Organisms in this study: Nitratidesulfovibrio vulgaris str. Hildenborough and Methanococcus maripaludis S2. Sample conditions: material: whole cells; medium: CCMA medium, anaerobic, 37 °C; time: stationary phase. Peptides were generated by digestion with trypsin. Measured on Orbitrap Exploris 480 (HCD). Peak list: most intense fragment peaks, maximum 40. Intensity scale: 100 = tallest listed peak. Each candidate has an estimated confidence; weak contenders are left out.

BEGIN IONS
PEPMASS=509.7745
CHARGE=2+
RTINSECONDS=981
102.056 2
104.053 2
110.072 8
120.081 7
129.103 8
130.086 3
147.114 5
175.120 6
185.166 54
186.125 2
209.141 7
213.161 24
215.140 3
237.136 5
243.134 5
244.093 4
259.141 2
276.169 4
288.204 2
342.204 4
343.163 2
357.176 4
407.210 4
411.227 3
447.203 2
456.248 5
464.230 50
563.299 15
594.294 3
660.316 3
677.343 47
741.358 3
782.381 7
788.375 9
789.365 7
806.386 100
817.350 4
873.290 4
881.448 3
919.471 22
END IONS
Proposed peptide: VLENVGMTR
Est. probability: 99%
Modifications: none
Precursor mass error: +6.6 ppm
Explained intensity: 84%
Bond coverage: 8 of 8
Protein: Saccharopine dehydrogenase (lys1, Q72F00)
Taxon: Nitratidesulfovibrio vulgaris
Order not fixed by the main ion series: none
Marked peaks:
- 102.056: imm. E
- 104.053: imm. M
- 175.120: y1
- 185.166: a2
- 213.161: b2
- 215.140: internal-LE-CO
- 243.134: internal-LE
- 244.093: internal-EN
- 259.141: y2-NH3
- 276.169: y2
- 342.204: b3
- 343.163: internal-ENV
- 357.176: internal-LEN
- 407.210: y3
- 447.203: y4-NH3
- 456.248: b4
- 464.230: y4
- 563.299: y5
- 660.316: y6-NH3
- 677.343: y6
- 788.375: y7-H2O
- 789.365: y7-NH3
- 806.386: y7
- 919.471: y8
Likely interfering peptide: HVVEEFMK (2+), giving y1 147.114, b2 237.136, b5 594.294, b6 741.358, y6 782.381, y7 881.448